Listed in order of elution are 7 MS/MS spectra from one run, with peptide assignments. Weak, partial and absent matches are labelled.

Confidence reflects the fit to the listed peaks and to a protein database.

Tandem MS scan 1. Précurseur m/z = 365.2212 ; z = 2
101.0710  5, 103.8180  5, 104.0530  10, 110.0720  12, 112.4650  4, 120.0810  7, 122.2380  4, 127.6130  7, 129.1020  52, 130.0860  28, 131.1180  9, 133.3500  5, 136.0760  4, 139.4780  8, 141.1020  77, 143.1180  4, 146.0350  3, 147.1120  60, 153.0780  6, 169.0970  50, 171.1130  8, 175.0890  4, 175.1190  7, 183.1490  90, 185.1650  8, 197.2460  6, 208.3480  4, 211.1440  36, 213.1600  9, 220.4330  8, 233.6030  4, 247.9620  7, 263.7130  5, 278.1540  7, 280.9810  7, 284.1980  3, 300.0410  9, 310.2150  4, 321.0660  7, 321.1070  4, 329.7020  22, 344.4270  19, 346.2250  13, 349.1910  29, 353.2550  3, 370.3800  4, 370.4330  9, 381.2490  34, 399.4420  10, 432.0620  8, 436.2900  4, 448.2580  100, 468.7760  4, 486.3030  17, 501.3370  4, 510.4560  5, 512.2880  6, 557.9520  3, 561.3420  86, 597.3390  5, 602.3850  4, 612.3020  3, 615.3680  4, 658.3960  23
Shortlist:
* LAPVMAK (0.75)
* ALPVMAK (0.10)
The order of two neighbouring residues is in doubt.
Peaks accounted for (first sequence): {"y1": 147.1120, "y3": 349.1910, "y4": 448.2580, "b4": 381.2490, "b5": 512.2880, "y1-H2O": 129.1020, "y1-NH3": 130.0860, "a4": 353.2550, "imm. M": 104.0530}

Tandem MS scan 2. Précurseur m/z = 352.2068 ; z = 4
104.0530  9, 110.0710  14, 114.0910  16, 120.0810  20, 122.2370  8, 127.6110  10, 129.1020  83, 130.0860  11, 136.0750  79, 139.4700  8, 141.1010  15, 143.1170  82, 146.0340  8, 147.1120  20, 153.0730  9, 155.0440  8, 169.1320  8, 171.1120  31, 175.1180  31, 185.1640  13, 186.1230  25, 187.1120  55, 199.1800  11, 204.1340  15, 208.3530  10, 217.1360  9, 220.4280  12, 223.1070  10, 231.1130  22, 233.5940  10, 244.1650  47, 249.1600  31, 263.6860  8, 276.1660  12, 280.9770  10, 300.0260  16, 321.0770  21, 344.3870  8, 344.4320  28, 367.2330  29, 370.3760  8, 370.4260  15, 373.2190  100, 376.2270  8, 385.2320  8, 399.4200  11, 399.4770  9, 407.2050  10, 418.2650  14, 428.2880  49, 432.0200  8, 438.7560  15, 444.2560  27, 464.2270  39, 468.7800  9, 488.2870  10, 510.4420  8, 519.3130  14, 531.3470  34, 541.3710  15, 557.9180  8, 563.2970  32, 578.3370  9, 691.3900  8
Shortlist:
* M[Oxidation]IGLVGKKVGMTR (0.90)
Calculated monoisotopic mass: 1404.7945 Da
Intensity explained: 15%
Bond coverage: 8 of 12
Protein: Large ribosomal subunit protein uL3 (rplC, P60440)
Order not fixed by the main ion series: M1-L4, G6-K7
Peaks accounted for: {"y1": 175.1180, "y2": 276.1660, "y3": 407.2050, "y4": 464.2270, "y5": 563.2970, "y6": 691.3900, "y8 2+": 438.7560, "y9 2+": 488.2870, "b4-CH4SO": 367.2330, "imm. M": 104.0530}

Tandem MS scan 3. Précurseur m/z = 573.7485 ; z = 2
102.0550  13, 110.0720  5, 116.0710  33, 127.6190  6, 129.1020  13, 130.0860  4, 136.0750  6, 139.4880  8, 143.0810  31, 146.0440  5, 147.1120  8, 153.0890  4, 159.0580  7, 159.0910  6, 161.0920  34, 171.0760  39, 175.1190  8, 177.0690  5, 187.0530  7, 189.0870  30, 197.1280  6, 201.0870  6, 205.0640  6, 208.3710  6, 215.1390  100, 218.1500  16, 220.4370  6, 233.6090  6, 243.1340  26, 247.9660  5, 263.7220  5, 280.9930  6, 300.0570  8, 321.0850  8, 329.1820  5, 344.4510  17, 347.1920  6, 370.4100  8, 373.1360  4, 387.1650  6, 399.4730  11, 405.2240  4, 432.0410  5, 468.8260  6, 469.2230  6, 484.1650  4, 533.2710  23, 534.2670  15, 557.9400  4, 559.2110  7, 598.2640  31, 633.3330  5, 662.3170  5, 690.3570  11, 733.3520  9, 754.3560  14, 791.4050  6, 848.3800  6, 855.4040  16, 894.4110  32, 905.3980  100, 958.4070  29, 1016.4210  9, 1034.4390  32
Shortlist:
* STCTGVEM[Oxidation]FR (0.99)
Calculated monoisotopic mass: 1145.4845 Da
Intensity explained: 32%
Bond coverage: 6 of 9
Protein: Elongation factor Tu (tufA, P0A6N3)
Order not fixed by the main ion series: S1-T2, G5-V6, M8-F9
Peaks accounted for: {"y1": 175.1190, "y3": 469.2230, "y4": 598.2640, "y6": 754.3560, "y7": 855.4040, "y8": 958.4070, "b2": 189.0870, "y3-CH4SO": 405.2240, "y4-CH4SO": 534.2670, "y5-CH4SO": 633.3330, "y6-CH4SO": 690.3570, "y7-CH4SO": 791.4050, "y8-CH4SO": 894.4110, "b2-H2O": 171.0760, "a2": 161.0920, "imm. E": 102.0550}

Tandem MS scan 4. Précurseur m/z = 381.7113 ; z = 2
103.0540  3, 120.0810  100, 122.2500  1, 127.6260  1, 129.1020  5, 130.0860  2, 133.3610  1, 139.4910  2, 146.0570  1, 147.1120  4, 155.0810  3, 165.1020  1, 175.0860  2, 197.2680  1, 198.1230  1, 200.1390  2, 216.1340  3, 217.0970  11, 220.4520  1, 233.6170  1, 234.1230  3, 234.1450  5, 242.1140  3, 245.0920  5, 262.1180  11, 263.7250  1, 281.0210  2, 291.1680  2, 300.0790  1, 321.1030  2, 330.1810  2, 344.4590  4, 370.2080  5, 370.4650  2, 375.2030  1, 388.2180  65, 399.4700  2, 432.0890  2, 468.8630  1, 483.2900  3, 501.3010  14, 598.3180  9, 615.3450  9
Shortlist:
* FNIPGSK (0.99)
Calculated monoisotopic mass: 761.4072 Da
Intensity explained: 83%
Bond coverage: 6 of 6
Protein: Large ribosomal subunit protein bL31 (rpmE, P0A7N0)
Order not fixed by the main ion series: none
Peaks accounted for: {"y1": 147.1120, "y2": 234.1450, "y3": 291.1680, "y4": 388.2180, "y5": 501.3010, "y6": 615.3450, "b2": 262.1180, "b3": 375.2030, "y1-H2O": 129.1020, "y1-NH3": 130.0860, "y2-H2O": 216.1340, "y4-H2O": 370.2080, "y5-H2O": 483.2900, "y6-NH3": 598.3180, "b2-NH3": 245.0920, "a2": 234.1230, "internal PG": 155.0810, "internal PGS": 242.1140, "imm. F": 120.0810}

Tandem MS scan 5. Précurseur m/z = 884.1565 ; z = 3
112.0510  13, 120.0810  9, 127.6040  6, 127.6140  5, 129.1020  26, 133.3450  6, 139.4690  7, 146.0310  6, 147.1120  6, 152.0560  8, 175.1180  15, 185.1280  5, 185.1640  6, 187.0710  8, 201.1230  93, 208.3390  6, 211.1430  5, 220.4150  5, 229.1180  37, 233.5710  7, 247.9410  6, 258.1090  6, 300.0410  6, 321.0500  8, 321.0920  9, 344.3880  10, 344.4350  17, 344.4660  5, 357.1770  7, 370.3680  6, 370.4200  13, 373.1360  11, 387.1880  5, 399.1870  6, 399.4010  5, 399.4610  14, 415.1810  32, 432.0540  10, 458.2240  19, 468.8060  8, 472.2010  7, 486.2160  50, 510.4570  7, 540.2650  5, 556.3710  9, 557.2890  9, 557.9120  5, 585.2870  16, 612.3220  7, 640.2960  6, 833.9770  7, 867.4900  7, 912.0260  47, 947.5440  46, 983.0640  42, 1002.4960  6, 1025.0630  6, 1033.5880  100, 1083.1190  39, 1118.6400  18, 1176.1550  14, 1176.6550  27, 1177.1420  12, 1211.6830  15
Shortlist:
* DIADAVTAAGVEVAKSEVRLPNGVLR (0.90)
Calculated monoisotopic mass: 2649.4450 Da
Intensity explained: 65%
Bond coverage: 10 of 25
Protein: Large ribosomal subunit protein bL9 (rplI, P0A7R3)
Order not fixed by the main ion series: D1-I2, G10-V11, E12-L25
Peaks accounted for: {"y1": 175.1180, "y15 2+": 833.9770, "y17 2+": 912.0260, "y18 2+": 947.5440, "y19 2+": 983.0640, "y20 2+": 1033.5880, "y21 2+": 1083.1190, "y22 2+": 1118.6400, "y23 2+": 1176.1550, "b2": 229.1180, "b4": 415.1810, "b5": 486.2160, "b6": 585.2870, "a2": 201.1230, "a4": 387.1880, "a5": 458.2240, "a6": 557.2890, "internal IA": 185.1280, "internal AD": 187.0710, "internal LP": 211.1430, "internal ADA": 258.1090, "internal ADAV": 357.1770, "y23 2+ isotope": 1176.6550}

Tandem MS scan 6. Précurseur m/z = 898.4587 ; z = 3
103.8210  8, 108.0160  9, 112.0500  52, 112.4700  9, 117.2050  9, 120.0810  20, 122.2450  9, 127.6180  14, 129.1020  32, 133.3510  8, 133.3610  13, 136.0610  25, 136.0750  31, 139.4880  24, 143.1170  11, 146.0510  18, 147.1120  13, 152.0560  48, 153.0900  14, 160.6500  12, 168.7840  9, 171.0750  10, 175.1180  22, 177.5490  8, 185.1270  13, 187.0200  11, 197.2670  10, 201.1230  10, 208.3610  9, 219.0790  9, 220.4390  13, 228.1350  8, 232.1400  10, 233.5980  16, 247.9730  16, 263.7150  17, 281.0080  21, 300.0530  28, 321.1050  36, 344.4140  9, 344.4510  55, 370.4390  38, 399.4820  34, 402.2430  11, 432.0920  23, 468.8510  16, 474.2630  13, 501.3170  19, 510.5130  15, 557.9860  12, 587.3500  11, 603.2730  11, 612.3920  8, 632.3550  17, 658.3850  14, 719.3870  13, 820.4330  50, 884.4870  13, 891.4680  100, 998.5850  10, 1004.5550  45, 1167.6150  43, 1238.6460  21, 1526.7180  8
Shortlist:
* KNESQLALDGGDNLAYIATSMVNLR (0.90)
Calculated monoisotopic mass: 2692.3490 Da
Intensity explained: 31%
Bond coverage: 11 of 24
Protein: Peptide chain release factor 3 (prfC, P0A7I6)
Order not fixed by the main ion series: K1-L8, D9-L14, N23-L24
Peaks accounted for: {"y1": 175.1180, "y3": 402.2430, "y4": 501.3170, "y5": 632.3550, "y6": 719.3870, "y7": 820.4330, "y8": 891.4680, "y9": 1004.5550, "y10": 1167.6150, "y11": 1238.6460, "b8": 884.4870, "b15": 1526.7180, "imm. Y": 136.0750}

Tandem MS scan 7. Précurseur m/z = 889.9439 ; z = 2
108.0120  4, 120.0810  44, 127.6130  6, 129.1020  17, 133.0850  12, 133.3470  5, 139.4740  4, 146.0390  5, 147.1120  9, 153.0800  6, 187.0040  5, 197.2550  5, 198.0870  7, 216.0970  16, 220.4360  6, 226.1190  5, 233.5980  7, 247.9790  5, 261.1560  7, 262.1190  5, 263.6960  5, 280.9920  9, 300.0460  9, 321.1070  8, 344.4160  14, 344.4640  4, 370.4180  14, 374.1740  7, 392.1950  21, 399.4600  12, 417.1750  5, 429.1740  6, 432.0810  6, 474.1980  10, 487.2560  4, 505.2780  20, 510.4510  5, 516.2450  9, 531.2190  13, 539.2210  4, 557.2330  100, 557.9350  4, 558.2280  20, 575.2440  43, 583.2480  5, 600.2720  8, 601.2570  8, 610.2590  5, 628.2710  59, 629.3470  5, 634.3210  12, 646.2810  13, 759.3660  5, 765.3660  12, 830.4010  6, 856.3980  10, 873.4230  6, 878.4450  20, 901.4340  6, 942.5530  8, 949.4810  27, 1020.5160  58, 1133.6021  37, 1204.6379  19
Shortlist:
* [Gln->pyro-Glu]-QTFNTAIAAIMELMNK (0.99)
Calculated monoisotopic mass: 1777.8743 Da
Intensity explained: 68%
Bond coverage: 12 of 15
Protein: Leucine--tRNA ligase (leuS, Q8XBN8)
Order not fixed by the main ion series: Q1-N4
Peaks accounted for: {"y1": 147.1120, "y2": 261.1560, "y3": 392.1950, "y4": 505.2780, "y5": 634.3210, "y6": 765.3660, "y7": 878.4450, "y8": 949.4810, "y9": 1020.5160, "y10": 1133.6021, "y11": 1204.6379, "b4": 474.1980, "b5": 575.2440, "b6": 646.2810, "b7": 759.3660, "b8": 830.4010, "b9": 901.4340, "y1-H2O": 129.1020, "b5-H2O": 557.2330, "b6-H2O": 628.2710, "internal NT-H2O": 198.0870, "internal NT": 216.0970, "internal FN": 262.1190, "internal IME": 374.1740, "internal IMEL": 487.2560, "imm. F": 120.0810}

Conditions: A multicistronic plasmid carrying several genes relevant to a synthetic cell, forming a partial minimal genome, was expressed in the recombinant PURE cell-free system. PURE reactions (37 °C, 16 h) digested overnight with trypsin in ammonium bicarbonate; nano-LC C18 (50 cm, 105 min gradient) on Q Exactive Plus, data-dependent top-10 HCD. Sample details: material: cell-free expression reaction (PURE system); time: 16 h at 37 °C; extract: tryptic digest. Cleaved with trypsin.